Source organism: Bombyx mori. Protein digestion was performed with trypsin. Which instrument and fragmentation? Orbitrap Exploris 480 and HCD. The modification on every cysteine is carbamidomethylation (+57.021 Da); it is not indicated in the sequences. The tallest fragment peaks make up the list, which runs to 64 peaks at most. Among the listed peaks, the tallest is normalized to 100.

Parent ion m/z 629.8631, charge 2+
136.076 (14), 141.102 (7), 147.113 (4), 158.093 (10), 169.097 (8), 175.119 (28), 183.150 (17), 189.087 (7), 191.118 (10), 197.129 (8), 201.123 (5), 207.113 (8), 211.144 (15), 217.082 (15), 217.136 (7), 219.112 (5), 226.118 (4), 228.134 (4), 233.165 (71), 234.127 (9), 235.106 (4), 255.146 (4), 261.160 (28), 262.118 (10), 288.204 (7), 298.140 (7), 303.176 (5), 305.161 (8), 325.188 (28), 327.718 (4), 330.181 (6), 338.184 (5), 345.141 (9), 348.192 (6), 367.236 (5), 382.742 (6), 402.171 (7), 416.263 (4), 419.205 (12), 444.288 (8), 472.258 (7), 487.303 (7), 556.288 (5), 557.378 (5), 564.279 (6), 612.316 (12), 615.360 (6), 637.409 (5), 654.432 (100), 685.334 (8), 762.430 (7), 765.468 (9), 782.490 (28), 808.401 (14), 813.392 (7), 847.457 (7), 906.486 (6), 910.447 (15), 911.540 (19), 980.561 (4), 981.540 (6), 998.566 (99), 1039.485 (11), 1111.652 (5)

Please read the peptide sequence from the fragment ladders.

With m/z 629.8631 and charge 2+, the precursor has a neutral mass of 1257.712 Da.

With water plus a proton (19.018) as the starting point, the y ladder from the C-terminus reads:
y1 175.119: +156.101 = R
y2 288.204: +113.085 = L/I
y? 557.378: +269.174 = a mass that would fit L/I + R
y? 654.432: +97.054 = P
y? 782.490: +128.058 = Q
y? 911.540: +129.050 = E
y? 998.566: +87.026 = S
y? 1111.652: +113.086 = L/I
What remains between the final y ion and the whole peptide (MH+)? 147.07 = F

b-ion series, N-terminus onward, starting at 1.007 (a proton):
b2 261.160: +260.153 = a mass that would fit F + L/I
b3 348.192: +87.032 = S

Reading, N- to C-terminus: FLSEQP<269.174>LR (unresolved stretches are given as masses). Mass does not tell L from I, so L stands for either.

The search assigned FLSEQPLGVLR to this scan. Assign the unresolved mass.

269.174 Da is LGV, whose residues add up to 269.174.
Calculated mass 1257.708 Da; observed 1257.712 Da.

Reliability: high
Peak identities:
m/z 175.119: y1
m/z 288.204: y2
m/z 557.378: y5
m/z 654.432: y6
m/z 327.718: y6(2+)
m/z 782.490: y7
m/z 911.540: y8
m/z 998.566: y9
m/z 1111.652: y10
m/z 261.160: b2
m/z 348.192: b3
m/z 158.093: y1-NH3
m/z 637.409: y6-NH3
m/z 765.468: y7-NH3
m/z 980.561: y9-H2O
m/z 981.540: y9-NH3
m/z 330.181: b3-H2O
m/z 233.165: a2
m/z 183.150: internal-PL-CO
m/z 189.087: internal-SE-CO
m/z 201.123: internal-LS
m/z 211.144: internal-PL
m/z 217.082: internal-SE
m/z 226.118: internal-QP
m/z 345.141: internal-SEQ
m/z 367.236: internal-PLGV